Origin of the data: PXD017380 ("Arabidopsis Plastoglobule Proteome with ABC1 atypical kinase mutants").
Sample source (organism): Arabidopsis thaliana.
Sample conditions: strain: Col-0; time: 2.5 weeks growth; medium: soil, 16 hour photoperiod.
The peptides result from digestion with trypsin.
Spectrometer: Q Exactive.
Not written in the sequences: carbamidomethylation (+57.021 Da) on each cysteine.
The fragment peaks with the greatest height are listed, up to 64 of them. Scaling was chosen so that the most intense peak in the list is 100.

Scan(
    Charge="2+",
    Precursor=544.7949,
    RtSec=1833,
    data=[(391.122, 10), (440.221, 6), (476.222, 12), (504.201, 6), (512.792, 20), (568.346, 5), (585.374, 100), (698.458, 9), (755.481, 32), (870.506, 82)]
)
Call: AM[Oxidation]DGLPVTIR
Chance of being right: 90%
Elemental formula: C46H81N13O15S
Theoretical neutral mass: 1087.5696 Da
Mass error: +5.2 ppm
Order not shown by the fragments: A1-M2, P6-R10
Ion assignments: [(585.37, "y5"), (870.51, "y8"), (755.48, "y7"), (512.79, "precursor-CH4SO++"), (698.46, "y6"), (568.35, "y5-NH3")]